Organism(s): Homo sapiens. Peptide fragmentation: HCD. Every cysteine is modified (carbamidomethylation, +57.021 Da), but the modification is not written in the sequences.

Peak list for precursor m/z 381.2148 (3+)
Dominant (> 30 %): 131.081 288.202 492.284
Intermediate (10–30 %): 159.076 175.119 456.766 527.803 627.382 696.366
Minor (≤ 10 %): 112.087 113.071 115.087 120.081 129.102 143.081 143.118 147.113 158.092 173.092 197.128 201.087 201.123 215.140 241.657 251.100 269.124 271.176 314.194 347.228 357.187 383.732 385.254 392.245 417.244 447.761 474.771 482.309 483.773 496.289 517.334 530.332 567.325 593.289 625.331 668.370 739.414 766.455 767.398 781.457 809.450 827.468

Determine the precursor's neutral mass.
Applying (m/z − 1.00728) × 3 yields 1140.623 Da.

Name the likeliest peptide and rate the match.
SAAERPLEIR
Match confidence: 99%

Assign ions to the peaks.
imm(R-NH3)	112.087
internal AA-CO	115.087
a2	131.081
internal AA	143.081
y1-NH3	158.092
b2	159.076
internal AE-CO	173.092
y1	175.119
internal AE	201.087
y2-NH3	271.176
y2	288.202
y5^2	314.194
internal AER	357.187
y6-NH3^2	383.732
y6^2	392.245
y3	417.244
y7-H2O^2	447.761
y7^2	456.766
y8-NH3^2	483.773
y8^2	492.284
internal ERPL	496.289
y9^2	527.803
y4	530.332
y5	627.382
y6-NH3	766.455

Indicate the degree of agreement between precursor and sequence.
With a calculated m/z of 381.2157, the error comes to -2.2 ppm.

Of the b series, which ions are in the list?
b2.